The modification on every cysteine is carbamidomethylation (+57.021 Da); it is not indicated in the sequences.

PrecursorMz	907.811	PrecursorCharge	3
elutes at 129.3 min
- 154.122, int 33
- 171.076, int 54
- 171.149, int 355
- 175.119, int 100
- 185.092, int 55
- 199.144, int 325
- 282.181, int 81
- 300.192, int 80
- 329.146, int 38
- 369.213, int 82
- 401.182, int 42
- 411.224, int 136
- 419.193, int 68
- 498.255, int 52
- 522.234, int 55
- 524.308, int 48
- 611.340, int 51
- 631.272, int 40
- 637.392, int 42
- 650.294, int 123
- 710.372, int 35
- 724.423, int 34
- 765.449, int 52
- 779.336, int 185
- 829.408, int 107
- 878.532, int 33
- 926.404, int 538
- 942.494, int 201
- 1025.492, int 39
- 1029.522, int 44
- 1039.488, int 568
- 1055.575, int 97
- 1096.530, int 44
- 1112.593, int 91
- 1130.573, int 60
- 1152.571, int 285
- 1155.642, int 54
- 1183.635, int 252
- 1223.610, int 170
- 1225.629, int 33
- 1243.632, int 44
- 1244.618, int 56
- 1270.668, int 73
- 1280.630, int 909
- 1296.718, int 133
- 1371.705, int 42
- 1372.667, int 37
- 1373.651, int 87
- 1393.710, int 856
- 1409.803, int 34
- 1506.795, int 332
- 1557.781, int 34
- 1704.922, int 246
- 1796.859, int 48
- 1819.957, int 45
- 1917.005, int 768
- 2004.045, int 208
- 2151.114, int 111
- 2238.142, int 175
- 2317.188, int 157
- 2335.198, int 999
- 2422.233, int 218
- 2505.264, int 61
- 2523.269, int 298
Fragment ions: 175.119 y1, 522.234 y4, 650.294 y5, 779.336 y6, 926.404 y7, 1039.488 y8, 1152.571 y9, 1223.610 y10, 1280.630 y11, 1393.710 y12, 1506.795 y13, 1704.922 y14, 1819.957 y15, 1917.005 y16, 2004.045 y17, 2151.114 y18, 2238.142 y19, 2335.198 y20, 2422.233 y21, 2523.269 y22, 199.144 b2, 300.192 b3, 2317.188 y20-H2O, 2505.264 y22-H2O, 282.181 b3-H2O, 369.213 b4-H2O, 171.149 a2, 185.092 int SP, 411.224 int PDK(+70.04), 419.193 int SPSF, 498.255 int SPDK(+70.04), 524.308 int PDK(+70.04)I, 631.272 int PSFSPD, 637.392 int PDK(+70.04)IL
Proposed sequence: VVTSPSFSPDK(+70.04)ILGAILFEQTMDR
Estimated confidence: 85%
Formula: C123H197N29O38S; Calculated mass: 2720.4095 Da; Matched intensity: 82%; Bonds covered: 20 of 23; Protein match: Fructose-bisphosphate aldolase class 1 (fda, P67472); Residues whose order the peaks leave open: T21-D23

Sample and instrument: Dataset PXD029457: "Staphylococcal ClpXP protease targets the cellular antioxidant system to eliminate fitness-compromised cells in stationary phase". Species: Staphylococcus aureus. The sample was digested using trypsin. Tandem mass spectra were obtained on Orbitrap Fusion Lumos.